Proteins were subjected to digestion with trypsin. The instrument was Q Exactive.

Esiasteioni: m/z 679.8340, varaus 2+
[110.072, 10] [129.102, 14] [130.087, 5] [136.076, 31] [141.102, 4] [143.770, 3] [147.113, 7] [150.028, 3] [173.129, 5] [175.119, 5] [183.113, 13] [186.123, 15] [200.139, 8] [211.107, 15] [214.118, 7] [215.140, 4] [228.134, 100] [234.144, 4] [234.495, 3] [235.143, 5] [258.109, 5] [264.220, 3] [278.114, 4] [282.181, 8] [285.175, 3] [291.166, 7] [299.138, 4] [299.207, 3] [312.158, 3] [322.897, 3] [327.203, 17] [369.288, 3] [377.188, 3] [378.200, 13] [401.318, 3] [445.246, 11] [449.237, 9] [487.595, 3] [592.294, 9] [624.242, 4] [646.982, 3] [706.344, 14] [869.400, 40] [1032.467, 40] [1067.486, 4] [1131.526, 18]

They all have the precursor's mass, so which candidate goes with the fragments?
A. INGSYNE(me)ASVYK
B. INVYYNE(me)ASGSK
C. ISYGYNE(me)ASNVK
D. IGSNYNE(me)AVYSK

It's B: INVYYNE(me)ASGSK.

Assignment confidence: fairly confident
Peak assignments: y1 = 147.113 | y2 = 234.144 | y3 = 291.166 | y4 = 378.200 | y5 = 449.237 | y6 = 592.294 | y7 = 706.344 | y8 = 869.400 | y9 = 1032.467 | y10 = 1131.526 | b2 = 228.134 | b3 = 327.203 | y1-H2O = 129.102 | y1-NH3 = 130.087 | b2-NH3 = 211.107 | a2 = 200.139 | a3 = 299.207 | int. NV-CO = 186.123 | int. NV = 214.118 | int. NE(me) = 258.109 | int. YN = 278.114 | imm Y = 136.076